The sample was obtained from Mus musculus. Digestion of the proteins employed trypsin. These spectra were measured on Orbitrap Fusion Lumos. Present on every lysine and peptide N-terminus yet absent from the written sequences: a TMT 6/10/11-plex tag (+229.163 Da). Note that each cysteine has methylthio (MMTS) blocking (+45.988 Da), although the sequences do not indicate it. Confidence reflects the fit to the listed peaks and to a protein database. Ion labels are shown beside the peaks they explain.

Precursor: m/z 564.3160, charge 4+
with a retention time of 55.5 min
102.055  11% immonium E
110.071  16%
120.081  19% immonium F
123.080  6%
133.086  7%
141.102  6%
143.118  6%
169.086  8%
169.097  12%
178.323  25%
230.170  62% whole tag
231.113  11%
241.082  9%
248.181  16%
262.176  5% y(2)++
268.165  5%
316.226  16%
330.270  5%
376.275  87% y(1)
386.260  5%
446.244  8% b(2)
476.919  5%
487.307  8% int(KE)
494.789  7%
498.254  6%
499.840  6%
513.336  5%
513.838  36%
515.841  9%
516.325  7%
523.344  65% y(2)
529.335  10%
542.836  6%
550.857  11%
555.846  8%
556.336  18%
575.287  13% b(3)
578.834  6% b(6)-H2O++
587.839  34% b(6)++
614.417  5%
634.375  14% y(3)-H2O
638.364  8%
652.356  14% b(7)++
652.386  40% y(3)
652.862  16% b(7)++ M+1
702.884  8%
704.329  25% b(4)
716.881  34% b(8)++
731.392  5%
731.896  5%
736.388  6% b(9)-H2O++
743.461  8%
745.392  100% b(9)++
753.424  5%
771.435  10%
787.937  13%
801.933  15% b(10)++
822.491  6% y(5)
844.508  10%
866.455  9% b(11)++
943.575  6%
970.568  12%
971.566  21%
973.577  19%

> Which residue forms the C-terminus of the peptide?
Lysine, K.

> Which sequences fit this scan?
SEEQ(+0.98)LKEEGIEFK - firm

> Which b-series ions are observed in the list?
b2, b3, b4, b6, b7, b8, b9, b10 and b11.

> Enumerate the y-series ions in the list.
y1, y2, y3 and y5.